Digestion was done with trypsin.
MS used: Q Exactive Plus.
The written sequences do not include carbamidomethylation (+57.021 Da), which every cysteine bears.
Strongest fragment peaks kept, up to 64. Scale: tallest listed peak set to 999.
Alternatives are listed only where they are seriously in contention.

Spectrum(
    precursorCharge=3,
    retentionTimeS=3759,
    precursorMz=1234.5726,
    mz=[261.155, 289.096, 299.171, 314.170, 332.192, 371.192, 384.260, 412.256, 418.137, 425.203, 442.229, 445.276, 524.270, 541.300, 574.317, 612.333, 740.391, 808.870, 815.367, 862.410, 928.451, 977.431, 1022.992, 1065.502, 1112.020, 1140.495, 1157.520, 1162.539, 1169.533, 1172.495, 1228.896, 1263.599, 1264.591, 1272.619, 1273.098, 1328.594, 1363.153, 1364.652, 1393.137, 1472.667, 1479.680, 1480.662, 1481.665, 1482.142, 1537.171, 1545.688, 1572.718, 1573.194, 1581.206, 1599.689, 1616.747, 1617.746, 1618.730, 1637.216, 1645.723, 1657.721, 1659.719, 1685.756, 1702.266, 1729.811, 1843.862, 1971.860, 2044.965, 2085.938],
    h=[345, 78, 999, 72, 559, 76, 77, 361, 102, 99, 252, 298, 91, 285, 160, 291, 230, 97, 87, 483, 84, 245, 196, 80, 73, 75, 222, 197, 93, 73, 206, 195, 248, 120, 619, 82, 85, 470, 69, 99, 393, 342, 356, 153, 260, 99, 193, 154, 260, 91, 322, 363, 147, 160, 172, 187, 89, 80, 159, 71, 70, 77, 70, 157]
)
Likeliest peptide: VAQLEAQCQEPCKDSVQ(+0.98)IHDTTGKDCQEIANK
Certainty: probable, 85%
Other possibilities: none in contention
Molecular formula: C150H245N45O58S3 | Calculated mass: 3700.6767 Da | Error: +5.2 ppm | Cleavages seen: 20 of 31 | Observed mass: 3700.696 Da | Residues the ladder does not order: V1-Q3, C8-E10, P11-D14, S15-V16, G23-K24, C26-Q27, N31-K32
Peak labels: 261.155 is y2; 332.192 is y3; 445.276 is y4; 574.317 is y5; 862.410 is y7; 977.431 is y8; 1162.539 is y10; 1263.599 is y11; 1364.652 is y12; 1479.680 is y13; 1616.747 is y14; 808.870 is y14(2+); 1729.811 is y15; 2044.965 is y18; 1022.992 is y18(2+); 1273.098 is y22(2+); 1481.665 is y25(2+); 1545.688 is y26(2+); 1581.206 is y27(2+); 1645.723 is y28(2+); 1702.266 is y29(2+); 299.171 is b3; 412.256 is b4; 541.300 is b5; 612.333 is b6; 740.391 is b7; 1157.520 is b10; 1657.721 is b14; 1843.862 is b16; 2085.938 is b18; 1112.020 is b19(2+); 1169.533 is b20(2+); 1363.153 is b24(2+); 1685.756 is b29(2+); 1599.689 is y14-17; 1264.591 is y22-17(2+); 1328.594 is y23-18(2+); 1393.137 is y24-17(2+); 1472.667 is y25-18(2+); 1537.171 is y26-17(2+); 1572.718 is y27-17(2+); 1637.216 is y28-17(2+); 524.270 is b5-17; 1140.495 is b10-17; 384.260 is a4; 1228.896 is prec-17(3+); 289.096 is int QC; 314.170 is int LEA; 371.192 is int QLE; 418.137 is int CQE; 442.229 is int AQLE; 1617.746 is y14 isotope